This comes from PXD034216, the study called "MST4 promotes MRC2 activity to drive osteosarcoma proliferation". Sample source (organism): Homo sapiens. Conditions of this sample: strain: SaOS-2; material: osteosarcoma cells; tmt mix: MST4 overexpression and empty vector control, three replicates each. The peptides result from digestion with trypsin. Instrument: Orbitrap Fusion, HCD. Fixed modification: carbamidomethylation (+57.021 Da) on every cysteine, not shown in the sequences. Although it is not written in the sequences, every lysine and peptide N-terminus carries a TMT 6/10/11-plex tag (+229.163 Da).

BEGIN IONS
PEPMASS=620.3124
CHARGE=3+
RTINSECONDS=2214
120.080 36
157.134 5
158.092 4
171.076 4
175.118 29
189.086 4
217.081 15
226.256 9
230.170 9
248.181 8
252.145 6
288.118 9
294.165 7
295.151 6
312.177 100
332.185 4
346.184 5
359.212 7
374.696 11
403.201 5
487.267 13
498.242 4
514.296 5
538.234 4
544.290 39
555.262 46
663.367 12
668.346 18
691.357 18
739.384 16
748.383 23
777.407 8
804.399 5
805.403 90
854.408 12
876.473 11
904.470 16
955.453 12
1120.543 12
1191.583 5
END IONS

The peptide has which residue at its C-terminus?
R, that is, arginine.

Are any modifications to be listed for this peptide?
No modifications to list.

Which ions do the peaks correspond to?
175.12  y1 +R
312.18  y2 +H
498.24  y4 +AD
555.26  y5 +G
668.35  y6 +I
739.38  y7 +A
854.41  y8 +D
955.45  y9 +T
359.21  b1 +E
487.27  b2 +Q
544.29  b3 +G
691.36  b4 +F
748.38  b5 +G
805.40  b6 +G
904.47  b7 +V
1120.54  b9 +TD
1191.58  b10 +A
158.09  y1-NH3
294.17  y2-H2O
295.15  y2-NH3
538.23  y5-NH3
663.37  a4
777.41  a6
876.47  a7
189.09  TD-CO internal
217.08  TD internal
288.12  TDA internal
120.08  F immonium
230.17  intact tag

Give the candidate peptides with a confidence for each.
EQGFGGVTDAIGADHR
Reliability: near certain

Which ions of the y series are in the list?
y1, y2, y4, y5, y6, y7, y8 and y9.

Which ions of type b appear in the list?
b1, b2, b3, b4, b5, b6, b7, b9 and b10.

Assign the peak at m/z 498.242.
That's y4 at m/z 498.242, in other words the last 4 residues (ADHR), charge 1+.